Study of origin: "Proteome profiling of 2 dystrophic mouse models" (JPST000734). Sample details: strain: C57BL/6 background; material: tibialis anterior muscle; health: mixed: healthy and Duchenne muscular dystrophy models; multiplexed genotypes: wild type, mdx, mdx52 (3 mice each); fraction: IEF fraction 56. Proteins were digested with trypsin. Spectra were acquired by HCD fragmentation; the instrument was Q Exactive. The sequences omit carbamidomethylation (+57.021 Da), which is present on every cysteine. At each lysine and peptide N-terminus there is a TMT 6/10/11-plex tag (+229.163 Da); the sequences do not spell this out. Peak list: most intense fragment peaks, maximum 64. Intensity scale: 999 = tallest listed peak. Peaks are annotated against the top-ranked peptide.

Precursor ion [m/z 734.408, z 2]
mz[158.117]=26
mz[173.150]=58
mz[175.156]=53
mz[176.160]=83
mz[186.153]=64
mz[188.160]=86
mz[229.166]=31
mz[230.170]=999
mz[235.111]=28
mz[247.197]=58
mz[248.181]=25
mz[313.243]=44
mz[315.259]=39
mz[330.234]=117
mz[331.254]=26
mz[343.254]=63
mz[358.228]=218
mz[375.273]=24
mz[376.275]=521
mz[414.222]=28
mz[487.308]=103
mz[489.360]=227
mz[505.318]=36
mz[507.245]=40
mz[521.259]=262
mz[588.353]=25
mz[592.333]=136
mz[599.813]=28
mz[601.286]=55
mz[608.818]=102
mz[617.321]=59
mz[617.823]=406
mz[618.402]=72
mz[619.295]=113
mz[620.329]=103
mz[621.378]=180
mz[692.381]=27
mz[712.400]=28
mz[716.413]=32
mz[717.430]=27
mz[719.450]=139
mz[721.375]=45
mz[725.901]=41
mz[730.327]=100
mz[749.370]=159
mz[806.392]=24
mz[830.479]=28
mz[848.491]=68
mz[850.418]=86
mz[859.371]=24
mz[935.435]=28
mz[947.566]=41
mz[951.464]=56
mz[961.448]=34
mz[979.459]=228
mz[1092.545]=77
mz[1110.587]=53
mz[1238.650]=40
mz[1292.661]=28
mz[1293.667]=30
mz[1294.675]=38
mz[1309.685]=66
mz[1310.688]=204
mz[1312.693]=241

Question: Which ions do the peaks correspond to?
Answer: cleaved tag = 230.170 | a1 = 330.234 | b1 = 358.228 | y1 = 376.275 | y2 = 489.360 | b2 = 521.259 | a3 = 592.333 | y3 = 618.402 | b3 = 620.329 | y4 = 719.450 | a4 = 721.375 | precursor-NH3++ = 725.901 | b4 = 749.370 | y5-H2O = 830.479 | y5 = 848.491 | b5 = 850.418 | y6 = 947.566 | a6 = 951.464 | b6-H2O = 961.448 | b6 = 979.459 | b7 = 1092.545 | y7 = 1110.587

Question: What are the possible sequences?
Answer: QM[+31.9898]VETELK [90%]

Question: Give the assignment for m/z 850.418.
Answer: The peak at m/z 850.418 comes from b5, that is, the first 5 residues (QMVET), charge 1+.

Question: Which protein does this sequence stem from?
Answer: 14-3-3 protein epsilon (Ywhae, P62259), residues 87 to 94.

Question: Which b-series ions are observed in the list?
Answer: b1, b2, b3, b4, b5, b6 and b7.